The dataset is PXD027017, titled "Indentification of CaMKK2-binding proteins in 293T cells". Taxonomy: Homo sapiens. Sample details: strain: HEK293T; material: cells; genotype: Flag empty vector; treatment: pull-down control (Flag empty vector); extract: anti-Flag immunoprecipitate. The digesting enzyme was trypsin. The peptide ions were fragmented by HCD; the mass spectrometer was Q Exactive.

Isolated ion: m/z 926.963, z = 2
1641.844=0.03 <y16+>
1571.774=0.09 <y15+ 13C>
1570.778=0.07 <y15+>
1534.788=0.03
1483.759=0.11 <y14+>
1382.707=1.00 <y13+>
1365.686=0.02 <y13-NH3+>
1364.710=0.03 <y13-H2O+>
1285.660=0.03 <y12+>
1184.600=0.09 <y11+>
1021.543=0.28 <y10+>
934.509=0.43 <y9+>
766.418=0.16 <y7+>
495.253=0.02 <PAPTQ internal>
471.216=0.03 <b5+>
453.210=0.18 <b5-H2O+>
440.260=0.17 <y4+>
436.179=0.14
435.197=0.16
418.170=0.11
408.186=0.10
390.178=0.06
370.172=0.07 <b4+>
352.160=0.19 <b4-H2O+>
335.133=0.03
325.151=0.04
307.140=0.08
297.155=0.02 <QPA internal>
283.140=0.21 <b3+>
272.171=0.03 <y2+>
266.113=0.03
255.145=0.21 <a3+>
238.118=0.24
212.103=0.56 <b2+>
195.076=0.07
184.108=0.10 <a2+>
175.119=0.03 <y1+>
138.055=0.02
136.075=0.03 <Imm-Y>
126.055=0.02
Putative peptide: (+57.02)-GPASTPTYSPAPTQPAPR
Match probability: 0.65
Lower-ranked matches: other (prob. 0.35)